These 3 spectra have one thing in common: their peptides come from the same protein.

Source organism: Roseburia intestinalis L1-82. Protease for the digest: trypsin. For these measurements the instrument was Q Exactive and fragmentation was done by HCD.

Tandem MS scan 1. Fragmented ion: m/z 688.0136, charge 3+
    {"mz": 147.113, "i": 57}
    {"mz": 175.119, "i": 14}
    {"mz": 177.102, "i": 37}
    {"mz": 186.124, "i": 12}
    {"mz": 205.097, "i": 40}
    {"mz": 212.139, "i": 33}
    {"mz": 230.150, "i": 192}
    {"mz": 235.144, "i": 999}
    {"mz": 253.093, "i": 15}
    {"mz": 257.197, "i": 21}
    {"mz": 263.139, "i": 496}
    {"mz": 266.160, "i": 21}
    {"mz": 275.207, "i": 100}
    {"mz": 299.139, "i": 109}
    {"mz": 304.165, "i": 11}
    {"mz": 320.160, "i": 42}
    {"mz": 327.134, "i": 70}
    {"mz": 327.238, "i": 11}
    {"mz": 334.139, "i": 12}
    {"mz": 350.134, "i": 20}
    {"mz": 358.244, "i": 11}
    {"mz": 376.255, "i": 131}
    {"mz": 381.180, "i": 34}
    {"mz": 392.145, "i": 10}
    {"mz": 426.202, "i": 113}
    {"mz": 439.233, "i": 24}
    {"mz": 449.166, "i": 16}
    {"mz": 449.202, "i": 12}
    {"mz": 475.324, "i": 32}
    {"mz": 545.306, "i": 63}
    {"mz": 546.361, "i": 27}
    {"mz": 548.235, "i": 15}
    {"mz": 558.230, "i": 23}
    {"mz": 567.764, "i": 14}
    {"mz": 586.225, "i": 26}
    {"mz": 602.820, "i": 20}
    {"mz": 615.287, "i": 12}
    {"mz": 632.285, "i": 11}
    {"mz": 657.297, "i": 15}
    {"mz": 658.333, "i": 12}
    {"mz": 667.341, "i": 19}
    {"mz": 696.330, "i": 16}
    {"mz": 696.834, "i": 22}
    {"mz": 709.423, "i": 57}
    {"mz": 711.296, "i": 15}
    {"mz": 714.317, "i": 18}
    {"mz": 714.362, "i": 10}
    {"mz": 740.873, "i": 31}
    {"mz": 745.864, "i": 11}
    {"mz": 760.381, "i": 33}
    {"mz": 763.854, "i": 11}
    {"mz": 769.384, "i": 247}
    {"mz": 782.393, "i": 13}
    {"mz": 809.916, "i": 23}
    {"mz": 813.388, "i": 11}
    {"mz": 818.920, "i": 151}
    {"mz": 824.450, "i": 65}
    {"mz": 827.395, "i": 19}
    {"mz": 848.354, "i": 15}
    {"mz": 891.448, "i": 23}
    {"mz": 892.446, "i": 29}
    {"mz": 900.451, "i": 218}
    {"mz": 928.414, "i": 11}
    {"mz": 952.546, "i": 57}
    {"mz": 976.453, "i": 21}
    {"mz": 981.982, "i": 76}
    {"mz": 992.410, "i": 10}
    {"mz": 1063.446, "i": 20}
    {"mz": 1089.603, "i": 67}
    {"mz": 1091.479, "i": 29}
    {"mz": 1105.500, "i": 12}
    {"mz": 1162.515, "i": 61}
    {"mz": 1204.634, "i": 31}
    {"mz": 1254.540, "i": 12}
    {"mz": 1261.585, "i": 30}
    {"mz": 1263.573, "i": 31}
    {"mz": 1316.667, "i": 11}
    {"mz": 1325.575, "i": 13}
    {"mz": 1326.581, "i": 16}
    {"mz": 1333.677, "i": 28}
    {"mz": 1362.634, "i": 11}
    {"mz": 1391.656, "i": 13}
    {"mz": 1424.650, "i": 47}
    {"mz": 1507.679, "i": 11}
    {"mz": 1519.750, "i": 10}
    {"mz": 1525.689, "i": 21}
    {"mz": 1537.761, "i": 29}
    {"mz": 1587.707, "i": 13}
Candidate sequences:
- VYYVGFEDHKDYAVTKK - 0.99
Ion assignments: 147.113 y1+, 177.102 internal GF-CO, 205.097 internal GF, 212.139 internal TK-H2O, 230.150 internal TK, 235.144 a2+, 253.093 internal DH, 257.197 y2-H2O+, 263.139 b2+, 266.160 internal HK, 275.207 y2+, 299.139 internal YY-CO, 304.165 internal VGF, 320.160 internal YVG, 327.134 internal YY, 334.139 internal GFE, 350.134 internal DYA, 358.244 y3-H2O+, 376.255 y3+, 392.145 internal FED, 426.202 b3+, 449.166 internal GFED, 449.202 internal DYAV, 475.324 y4+, 545.306 y9++, 546.361 y5+, 602.820 y10++, 658.333 y11-H2O++, 667.341 y11++, 709.423 y6+, 740.873 y12++, 760.381 y13-H2O++, 769.384 y13++, 809.916 y14-H2O++, 818.920 y14++, 824.450 y7+, 891.448 y15-H2O++, 900.451 y15++, 952.546 y8+, 981.982 y16++, 1089.603 y9+, 1204.634 y10+, 1333.677 y11+, 1519.750 y13-H2O+, 1537.761 y13+, 1587.707 b13+

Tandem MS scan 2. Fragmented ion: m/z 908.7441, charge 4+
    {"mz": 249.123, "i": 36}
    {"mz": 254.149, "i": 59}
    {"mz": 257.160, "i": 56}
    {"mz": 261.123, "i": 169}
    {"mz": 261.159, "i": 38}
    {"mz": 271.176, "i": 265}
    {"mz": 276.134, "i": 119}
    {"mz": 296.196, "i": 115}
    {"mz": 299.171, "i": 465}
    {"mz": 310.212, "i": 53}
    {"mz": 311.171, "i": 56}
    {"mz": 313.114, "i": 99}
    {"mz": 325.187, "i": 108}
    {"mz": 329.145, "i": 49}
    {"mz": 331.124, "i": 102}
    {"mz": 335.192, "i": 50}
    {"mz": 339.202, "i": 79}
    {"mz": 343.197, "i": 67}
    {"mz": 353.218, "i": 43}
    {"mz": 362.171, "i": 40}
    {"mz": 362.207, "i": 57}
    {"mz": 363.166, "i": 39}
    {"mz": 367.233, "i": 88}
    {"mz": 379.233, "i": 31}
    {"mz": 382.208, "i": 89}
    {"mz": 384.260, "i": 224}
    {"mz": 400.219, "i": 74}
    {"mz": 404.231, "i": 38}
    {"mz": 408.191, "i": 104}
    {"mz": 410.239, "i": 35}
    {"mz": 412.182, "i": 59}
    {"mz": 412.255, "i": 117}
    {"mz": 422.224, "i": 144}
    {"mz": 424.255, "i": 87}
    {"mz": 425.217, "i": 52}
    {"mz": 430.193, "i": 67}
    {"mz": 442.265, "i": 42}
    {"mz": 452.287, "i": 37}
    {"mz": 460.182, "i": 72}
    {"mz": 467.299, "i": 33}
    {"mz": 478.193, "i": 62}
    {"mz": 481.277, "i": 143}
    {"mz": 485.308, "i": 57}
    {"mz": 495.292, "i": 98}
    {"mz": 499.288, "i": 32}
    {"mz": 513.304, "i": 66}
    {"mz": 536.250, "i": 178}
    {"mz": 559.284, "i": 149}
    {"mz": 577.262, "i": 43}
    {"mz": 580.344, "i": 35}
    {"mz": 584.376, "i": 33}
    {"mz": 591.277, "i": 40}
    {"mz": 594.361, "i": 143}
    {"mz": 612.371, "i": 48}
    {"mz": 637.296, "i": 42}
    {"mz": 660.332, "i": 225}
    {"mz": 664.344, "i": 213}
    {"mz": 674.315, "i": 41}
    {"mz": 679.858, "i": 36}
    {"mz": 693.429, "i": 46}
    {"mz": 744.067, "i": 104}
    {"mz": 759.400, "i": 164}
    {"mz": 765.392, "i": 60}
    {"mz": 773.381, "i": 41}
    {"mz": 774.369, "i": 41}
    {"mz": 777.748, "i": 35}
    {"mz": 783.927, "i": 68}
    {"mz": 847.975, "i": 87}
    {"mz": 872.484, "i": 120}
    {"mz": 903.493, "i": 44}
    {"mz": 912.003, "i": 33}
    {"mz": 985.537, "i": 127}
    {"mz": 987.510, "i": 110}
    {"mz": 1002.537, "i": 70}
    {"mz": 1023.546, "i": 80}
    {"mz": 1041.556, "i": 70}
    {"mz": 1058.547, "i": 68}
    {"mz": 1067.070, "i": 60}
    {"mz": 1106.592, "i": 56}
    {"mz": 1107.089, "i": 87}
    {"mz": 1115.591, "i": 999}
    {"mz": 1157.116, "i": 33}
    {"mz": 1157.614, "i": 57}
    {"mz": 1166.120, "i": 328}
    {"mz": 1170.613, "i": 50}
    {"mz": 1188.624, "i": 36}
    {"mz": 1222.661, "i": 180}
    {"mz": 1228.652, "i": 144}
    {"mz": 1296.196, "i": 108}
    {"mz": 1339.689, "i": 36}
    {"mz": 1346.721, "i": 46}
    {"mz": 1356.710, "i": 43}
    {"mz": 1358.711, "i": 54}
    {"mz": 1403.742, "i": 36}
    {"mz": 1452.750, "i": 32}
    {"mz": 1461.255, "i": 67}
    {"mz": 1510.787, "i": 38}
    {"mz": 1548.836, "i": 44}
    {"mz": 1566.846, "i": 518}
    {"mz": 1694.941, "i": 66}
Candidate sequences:
- GIGALTVVDNTFLTPYFQKPLQLGADIVTHSSTK - 0.99
Ion assignments: 249.123 internal TF, 257.160 internal QK, 261.123 internal PY, 261.159 internal FL, 271.176 a4+, 276.134 internal FQ, 299.171 b4+, 313.114 internal DNT-H2O, 329.145 internal VDN, 331.124 internal DNT, 335.192 y3+, 339.202 internal PLQ, 343.197 internal GALT, 362.171 internal TPY, 362.207 internal TFL, 363.166 internal NTF, 384.260 a5+, 404.231 internal FQK, 408.191 internal PYF, 412.255 b5+, 422.224 y4+, 425.217 internal VTHS, 430.193 internal VDNT, 452.287 internal PLQL, 467.299 internal QKPL, 478.193 internal DNTF, 485.308 a6+, 495.292 b6-H2O+, 513.304 b6+, 536.250 internal PYFQ, 559.284 y5+, 580.344 internal PLQLGA, 584.376 a7+, 594.361 b7-H2O+, 612.371 b7+, 660.332 y6+, 664.344 internal PYFQK, 693.429 b8-H2O+, 744.067 y20+++, 759.400 y7+, 777.748 y21+++, 783.927 y15++, 847.975 y16++, 872.484 y8+, 903.493 y17-NH3++, 912.003 y17++, 985.537 y18++, 987.510 y9+, 1023.546 b11-H2O+, 1041.556 b11+, 1058.547 y10+, 1067.070 y19++, 1106.592 y20-H2O++, 1107.089 y20-NH3++, 1157.116 y21-H2O++, 1157.614 y21-NH3++, 1166.120 y21++, 1170.613 b12-H2O+, 1188.624 b12+, 1222.661 y22++, 1228.652 y12+, 1296.196 y23++, 1339.689 y13-NH3+, 1346.721 y24++, 1356.710 y13+, 1403.742 y25++, 1461.255 y26++, 1510.787 y27++, 1548.836 y15-H2O+, 1566.846 y15+, 1694.941 y16+

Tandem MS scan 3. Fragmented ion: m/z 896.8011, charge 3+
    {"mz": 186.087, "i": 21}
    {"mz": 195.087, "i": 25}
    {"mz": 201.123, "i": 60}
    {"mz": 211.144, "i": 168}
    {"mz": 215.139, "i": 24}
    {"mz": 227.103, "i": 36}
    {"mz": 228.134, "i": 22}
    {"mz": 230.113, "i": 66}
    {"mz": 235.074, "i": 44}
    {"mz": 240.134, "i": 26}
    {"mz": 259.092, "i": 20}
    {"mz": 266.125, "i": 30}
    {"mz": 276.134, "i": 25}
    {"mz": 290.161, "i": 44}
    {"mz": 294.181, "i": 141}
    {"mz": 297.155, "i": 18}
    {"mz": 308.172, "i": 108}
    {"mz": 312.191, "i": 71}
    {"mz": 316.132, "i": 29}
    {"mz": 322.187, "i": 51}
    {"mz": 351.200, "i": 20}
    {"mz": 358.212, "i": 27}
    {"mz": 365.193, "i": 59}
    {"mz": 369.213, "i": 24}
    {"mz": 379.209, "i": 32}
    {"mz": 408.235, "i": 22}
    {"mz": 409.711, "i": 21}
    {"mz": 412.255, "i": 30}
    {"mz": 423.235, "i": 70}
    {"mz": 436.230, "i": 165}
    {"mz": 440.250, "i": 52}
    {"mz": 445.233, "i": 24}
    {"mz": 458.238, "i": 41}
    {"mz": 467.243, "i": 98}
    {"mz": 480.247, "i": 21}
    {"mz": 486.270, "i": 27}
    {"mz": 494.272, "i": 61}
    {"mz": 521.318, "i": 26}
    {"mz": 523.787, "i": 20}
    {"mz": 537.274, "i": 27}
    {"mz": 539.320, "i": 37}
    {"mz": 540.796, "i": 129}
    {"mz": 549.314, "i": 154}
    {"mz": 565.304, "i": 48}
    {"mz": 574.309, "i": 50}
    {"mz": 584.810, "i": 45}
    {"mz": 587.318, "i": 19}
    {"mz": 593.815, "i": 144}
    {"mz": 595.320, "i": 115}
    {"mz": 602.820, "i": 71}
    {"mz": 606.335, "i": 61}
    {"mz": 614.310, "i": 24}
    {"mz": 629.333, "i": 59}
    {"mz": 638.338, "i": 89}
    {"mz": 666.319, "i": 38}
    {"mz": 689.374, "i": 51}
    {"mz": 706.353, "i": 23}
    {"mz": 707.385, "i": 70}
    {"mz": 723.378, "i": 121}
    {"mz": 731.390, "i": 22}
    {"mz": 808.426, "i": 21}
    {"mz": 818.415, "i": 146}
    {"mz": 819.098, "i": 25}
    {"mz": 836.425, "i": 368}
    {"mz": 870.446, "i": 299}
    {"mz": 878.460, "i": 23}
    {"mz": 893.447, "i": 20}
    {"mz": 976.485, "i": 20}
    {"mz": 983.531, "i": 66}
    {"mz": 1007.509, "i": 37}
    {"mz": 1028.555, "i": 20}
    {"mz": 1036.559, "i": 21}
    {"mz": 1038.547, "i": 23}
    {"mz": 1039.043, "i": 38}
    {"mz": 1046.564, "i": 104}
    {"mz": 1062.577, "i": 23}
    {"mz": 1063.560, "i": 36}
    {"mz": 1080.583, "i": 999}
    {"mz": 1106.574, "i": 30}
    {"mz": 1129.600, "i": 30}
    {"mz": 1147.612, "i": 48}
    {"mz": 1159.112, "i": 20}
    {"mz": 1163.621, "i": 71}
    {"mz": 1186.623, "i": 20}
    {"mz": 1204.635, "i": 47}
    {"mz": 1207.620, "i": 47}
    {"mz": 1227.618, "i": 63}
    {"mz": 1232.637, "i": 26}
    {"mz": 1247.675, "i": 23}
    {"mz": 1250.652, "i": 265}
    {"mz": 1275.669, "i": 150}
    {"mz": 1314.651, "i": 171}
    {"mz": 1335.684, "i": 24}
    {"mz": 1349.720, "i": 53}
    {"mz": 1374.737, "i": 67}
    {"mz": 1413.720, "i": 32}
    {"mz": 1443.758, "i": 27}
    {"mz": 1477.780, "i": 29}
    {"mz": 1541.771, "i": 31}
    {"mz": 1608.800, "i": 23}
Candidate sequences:
- AVHGALGTEPLTGAVSM[Oxidation]PIFQTATFR - 0.99
Ion assignments: 195.087 internal HG, 211.144 internal PL, 215.139 internal LT, 227.103 internal EP, 228.134 internal GAV, 230.113 internal QT, 235.074 internal SM[Oxidation], 266.125 internal HGA, 276.134 internal FQ, 290.161 b3-H2O+, 294.181 internal PLT-H2O, 308.172 b3+, 312.191 internal PLT, 322.187 y2+, 358.212 internal PIF, 365.193 b4+, 369.213 internal PLTG, 379.209 internal HGAL, 408.235 a5+, 409.711 b9-H2O++, 423.235 y3+, 436.230 b5+, 440.250 internal PLTGA, 458.238 b10-H2O++, 467.243 b10++, 486.270 internal PIFQ, 494.272 y4+, 521.318 a6+, 523.787 b11++, 539.320 internal PLTGAV, 540.796 y9++, 549.314 b6+, 565.304 b12-H2O++, 574.309 b12++, 587.318 internal PIFQT, 593.815 b13-H2O++, 595.320 y5+, 602.820 b13++, 606.335 b7+, 614.310 y10++, 629.333 b14-H2O++, 638.338 b14++, 689.374 b8-H2O+, 706.353 y6-NH3+, 707.385 b8+, 723.378 y6+, 731.390 b16++, 808.426 a9+, 818.415 b9-H2O+, 836.425 b9+, 870.446 y7+, 878.460 y16++, 983.531 y8+, 1028.555 b11-H2O+, 1046.564 b11+, 1062.577 y9-H2O+, 1063.560 y9-NH3+, 1080.583 y9+, 1129.600 b12-H2O+, 1147.612 b12+, 1163.621 y10-CH4SO+, 1186.623 b13-H2O+, 1204.635 b13+, 1227.618 y10+, 1247.675 a14+, 1250.652 y11-CH4SO+, 1275.669 b14+, 1314.651 y11+, 1349.720 y12-CH4SO+, 1374.737 b15+, 1413.720 y12+, 1443.758 b16-H2O+, 1477.780 y14-CH4SO+, 1541.771 y14+, 1608.800 b17+

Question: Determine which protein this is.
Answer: Cys/Met metabolism PLP-dependent enzyme (mccB, C7GD73).

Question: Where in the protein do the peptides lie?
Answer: AVHGALGTEPLTGAVSMPIFQTATFR (22-47), GIGALTVVDNTFLTPYFQKPLQLGADIVTHSSTK (177-210), VYYVGFEDHKDYAVTKK (288-304).

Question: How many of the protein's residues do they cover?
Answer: The coverage comes to 77 of 394 residues, or 20%.